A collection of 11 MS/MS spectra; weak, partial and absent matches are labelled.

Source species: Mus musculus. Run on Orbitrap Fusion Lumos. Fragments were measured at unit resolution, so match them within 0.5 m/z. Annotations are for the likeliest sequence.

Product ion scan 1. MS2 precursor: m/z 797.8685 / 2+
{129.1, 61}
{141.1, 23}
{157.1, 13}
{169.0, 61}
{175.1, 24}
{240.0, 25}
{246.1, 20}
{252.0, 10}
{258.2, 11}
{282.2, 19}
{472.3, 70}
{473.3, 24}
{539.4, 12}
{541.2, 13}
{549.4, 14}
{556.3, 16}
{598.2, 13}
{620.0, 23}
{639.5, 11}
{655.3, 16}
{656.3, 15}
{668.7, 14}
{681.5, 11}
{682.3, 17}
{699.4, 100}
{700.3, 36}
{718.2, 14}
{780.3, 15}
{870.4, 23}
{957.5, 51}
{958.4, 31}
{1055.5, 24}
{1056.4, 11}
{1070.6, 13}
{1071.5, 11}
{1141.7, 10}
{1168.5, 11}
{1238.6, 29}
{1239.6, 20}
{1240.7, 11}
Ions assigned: {"y1 +R": 175.1, "y2 +A": 246.1, "y4 +PE": 472.3, "y9": 1055.5, "y10 +I": 1168.5, "y12++ +PA": 668.7, "b2 +KE": 258.2, "b5 +PAI": 539.4, "y1-H2O": 157.1, "y5-H3PO4": 541.2, "y6-H3PO4": 655.3, "y8-H3PO4": 870.4, "y9-H3PO4": 957.5, "y10-H3PO4": 1070.6, "y11-H3PO4": 1141.7, "y12-H3PO4": 1238.6, "b2-H2O": 240.0, "a6": 598.2, "y4 isotope": 473.3, "y9-H3PO4 isotope": 958.4, "y9 isotope": 1056.4}
Top hit: KEPAISSQNS(ph)PEAR isolated at M+1, 98%
Explained intensity: 48% | Taxon: Mus musculus

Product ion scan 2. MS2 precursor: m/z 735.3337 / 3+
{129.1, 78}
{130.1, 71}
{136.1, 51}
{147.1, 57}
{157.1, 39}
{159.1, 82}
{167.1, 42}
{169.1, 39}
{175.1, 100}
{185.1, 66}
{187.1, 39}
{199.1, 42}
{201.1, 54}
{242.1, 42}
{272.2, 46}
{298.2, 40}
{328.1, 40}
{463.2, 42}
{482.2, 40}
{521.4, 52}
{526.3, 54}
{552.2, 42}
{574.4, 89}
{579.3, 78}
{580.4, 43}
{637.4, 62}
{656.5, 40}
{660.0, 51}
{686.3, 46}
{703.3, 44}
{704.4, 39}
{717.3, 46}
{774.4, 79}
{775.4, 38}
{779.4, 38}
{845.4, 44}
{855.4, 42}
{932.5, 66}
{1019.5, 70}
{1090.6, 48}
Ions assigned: none made
Top hit: not identified

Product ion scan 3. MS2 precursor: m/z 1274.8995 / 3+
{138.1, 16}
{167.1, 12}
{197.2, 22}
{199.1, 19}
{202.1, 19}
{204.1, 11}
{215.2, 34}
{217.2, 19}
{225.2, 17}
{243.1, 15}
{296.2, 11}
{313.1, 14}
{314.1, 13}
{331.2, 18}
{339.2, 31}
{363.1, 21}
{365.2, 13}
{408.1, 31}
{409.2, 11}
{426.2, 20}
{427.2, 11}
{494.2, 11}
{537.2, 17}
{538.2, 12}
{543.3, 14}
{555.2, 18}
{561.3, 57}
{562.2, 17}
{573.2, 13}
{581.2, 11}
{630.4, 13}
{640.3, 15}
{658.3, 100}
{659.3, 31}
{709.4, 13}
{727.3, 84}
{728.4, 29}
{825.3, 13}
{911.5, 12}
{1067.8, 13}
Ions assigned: none made
Top hit: no reliable match

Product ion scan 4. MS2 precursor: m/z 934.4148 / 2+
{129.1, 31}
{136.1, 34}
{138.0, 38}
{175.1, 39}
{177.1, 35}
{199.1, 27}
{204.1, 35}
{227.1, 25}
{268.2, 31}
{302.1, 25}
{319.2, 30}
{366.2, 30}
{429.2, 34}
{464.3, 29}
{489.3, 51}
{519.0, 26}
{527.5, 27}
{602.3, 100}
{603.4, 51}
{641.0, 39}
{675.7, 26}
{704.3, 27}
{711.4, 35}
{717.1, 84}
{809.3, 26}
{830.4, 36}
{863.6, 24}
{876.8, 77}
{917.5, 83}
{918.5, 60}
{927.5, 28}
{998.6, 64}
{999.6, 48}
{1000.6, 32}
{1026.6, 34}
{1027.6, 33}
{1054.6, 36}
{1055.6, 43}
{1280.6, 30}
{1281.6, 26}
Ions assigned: {"y1 +R": 175.1, "y3 +SG": 319.2, "y5 +GI": 489.3, "y6 +L": 602.3, "y8 +LD": 830.4, "y9 +S": 917.5, "y10 +H": 1054.6, "y12 +PE": 1280.6, "y12++": 641.0, "y10-H2O++": 519.0, "a2": 177.1, "b3-H2O or y3-NH3": 302.1, "b10-H3PO4++ or y10++": 527.5, "y6 isotope": 603.4, "y9 isotope": 918.5}
Top hit: GFDTS(ph)PEHSLDLGISGR, 90% / GFDT(ph)SPEHSLDLGISGR, 10%
The doubt is over which residue is modified.
Explained intensity: 42% | Taxon: Mus musculus

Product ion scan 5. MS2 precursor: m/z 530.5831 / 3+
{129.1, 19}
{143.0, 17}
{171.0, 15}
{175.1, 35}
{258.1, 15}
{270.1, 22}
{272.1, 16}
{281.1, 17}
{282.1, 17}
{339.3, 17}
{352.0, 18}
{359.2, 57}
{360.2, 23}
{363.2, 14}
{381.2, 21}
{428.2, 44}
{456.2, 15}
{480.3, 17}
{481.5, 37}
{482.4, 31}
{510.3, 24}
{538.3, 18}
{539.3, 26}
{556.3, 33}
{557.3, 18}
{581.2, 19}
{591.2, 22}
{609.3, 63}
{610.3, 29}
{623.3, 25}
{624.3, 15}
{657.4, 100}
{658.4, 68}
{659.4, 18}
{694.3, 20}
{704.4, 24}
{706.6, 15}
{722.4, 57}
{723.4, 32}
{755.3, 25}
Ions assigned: {"y1 +R": 175.1, "y3 +PS": 359.2, "y6 +TQS(ph)": 755.3, "b5": 480.3, "b6 +E": 609.3, "b7 +I": 722.4, "y4-H3PO4": 428.2, "y6-H3PO4": 657.4, "b7-H2O": 704.4, "a4": 381.2, "a6": 581.2, "b6-H2O or y10++": 591.2, "b6 isotope": 610.3, "b7 isotope": 723.4}
Top hit: VDHGAEIITQS(ph)PSR, 90% / VDHGAEIIT(ph)QSPSR, 5%
The doubt is over which residue is modified.
Explained intensity: 49% | Taxon: Mus musculus

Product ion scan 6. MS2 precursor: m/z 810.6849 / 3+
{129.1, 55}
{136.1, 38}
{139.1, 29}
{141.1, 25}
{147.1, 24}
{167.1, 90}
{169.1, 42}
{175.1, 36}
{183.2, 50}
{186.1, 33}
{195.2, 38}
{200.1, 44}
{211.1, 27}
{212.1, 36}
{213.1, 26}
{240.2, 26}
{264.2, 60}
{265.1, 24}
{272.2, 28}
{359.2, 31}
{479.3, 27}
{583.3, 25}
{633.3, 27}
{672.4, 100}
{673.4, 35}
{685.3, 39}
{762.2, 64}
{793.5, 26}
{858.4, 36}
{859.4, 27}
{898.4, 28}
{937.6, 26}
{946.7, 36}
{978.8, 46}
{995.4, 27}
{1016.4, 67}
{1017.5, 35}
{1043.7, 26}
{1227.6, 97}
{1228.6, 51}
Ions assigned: none made
Top hit: no peptide assigned

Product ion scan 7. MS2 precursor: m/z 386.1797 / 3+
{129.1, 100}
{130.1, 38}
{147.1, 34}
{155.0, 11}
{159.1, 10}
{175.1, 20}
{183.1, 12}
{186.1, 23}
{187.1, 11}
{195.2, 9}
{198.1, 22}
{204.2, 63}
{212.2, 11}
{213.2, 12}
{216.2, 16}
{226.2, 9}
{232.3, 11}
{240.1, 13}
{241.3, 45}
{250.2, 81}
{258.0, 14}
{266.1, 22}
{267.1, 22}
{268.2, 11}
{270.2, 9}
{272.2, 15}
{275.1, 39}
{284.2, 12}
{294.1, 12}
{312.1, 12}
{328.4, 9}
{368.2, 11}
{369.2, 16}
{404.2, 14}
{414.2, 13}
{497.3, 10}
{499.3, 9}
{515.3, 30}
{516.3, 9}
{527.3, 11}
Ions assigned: {"y1 +K": 147.1, "y2 +G": 204.2, "y3 +A": 275.1, "y4 +E": 404.2, "b2 +SK": 216.2, "y1-H2O": 129.1, "y2-H2O": 186.1, "b2-H2O": 198.1, "b4-H3PO4": 414.2, "b5-H3PO4": 527.3, "b6-H3PO4++": 328.4}
Top hit: SKES(ph)LQEAGK, 80% / S(ph)KESLQEAGK, 15%
The doubt is over which residue is modified.
Taxon: Mus musculus

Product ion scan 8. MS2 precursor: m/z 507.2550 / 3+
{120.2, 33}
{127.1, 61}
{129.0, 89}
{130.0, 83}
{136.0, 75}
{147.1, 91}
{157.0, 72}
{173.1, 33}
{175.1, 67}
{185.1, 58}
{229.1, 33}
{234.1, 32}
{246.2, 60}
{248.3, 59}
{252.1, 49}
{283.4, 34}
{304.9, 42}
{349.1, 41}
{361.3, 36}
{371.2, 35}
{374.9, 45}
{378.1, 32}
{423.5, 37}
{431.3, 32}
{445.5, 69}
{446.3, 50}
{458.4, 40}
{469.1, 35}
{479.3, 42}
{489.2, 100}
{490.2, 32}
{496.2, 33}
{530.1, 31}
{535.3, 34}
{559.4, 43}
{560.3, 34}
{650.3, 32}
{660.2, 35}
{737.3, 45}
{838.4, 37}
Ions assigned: {"y1 +K": 147.1, "y2 +V": 246.2, "y4 +AE": 446.3, "y5 +L": 559.4, "b2 +SP": 185.1, "a2": 157.0}
Top hit: SPQDRS(ph)PILAEVK, 85% / S(ph)PQDRSPILAEVK, 10%
The doubt is over which residue is modified.
Explained intensity: 20% | Taxon: Mus musculus

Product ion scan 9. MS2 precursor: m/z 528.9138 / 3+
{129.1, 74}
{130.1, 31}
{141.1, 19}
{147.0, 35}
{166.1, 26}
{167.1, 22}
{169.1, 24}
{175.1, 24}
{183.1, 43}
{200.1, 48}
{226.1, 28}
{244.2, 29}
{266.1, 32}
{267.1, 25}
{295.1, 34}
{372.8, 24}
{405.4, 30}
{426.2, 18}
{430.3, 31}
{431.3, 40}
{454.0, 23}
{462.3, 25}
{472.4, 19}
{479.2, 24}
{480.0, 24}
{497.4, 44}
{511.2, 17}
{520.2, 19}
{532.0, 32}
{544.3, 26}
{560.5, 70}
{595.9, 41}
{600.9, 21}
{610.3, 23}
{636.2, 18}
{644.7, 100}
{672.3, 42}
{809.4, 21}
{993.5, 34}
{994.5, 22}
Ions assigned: {"y1 +R": 175.1, "y3 +QQ": 431.3, "y4 +I": 544.3, "y5 +Q": 672.3, "y6 +H": 809.4, "y6++": 405.4, "y8 +PS": 993.5, "y8++": 497.4, "b2 +AQ": 200.1, "y9-H3PO4++": 532.0, "y10-H3PO4++": 560.5, "y11-H3PO4++": 595.9, "b2-NH3": 183.1, "b10-H3PO4++": 472.4, "y11+++ or y12-H3PO4+++": 430.3, "y8 isotope": 994.5}
Top hit: AQPAGS(ph)PSHQIQQR, 99%
Explained intensity: 44% | Taxon: Mus musculus

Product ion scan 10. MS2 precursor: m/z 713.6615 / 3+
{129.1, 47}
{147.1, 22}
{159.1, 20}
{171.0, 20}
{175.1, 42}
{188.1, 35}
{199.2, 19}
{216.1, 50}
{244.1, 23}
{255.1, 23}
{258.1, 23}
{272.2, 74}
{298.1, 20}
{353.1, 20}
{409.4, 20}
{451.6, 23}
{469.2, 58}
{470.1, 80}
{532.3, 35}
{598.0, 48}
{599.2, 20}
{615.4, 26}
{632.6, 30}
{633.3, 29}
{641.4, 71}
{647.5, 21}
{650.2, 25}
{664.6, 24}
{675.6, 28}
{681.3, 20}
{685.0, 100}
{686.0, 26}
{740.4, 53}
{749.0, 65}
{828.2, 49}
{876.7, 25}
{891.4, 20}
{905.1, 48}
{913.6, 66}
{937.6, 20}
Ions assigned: none made
Top hit: none found

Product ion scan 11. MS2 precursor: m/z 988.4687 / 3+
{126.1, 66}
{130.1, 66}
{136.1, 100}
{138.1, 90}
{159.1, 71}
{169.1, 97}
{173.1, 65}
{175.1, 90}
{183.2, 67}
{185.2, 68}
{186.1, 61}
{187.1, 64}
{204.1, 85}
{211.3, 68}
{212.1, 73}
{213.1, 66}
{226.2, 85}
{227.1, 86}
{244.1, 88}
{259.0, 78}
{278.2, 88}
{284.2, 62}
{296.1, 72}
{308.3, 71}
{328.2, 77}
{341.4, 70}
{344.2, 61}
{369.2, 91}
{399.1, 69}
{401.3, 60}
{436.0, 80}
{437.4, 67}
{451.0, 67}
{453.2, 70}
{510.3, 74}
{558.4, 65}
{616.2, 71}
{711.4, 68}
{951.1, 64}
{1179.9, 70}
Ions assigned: none made
Top hit: not identified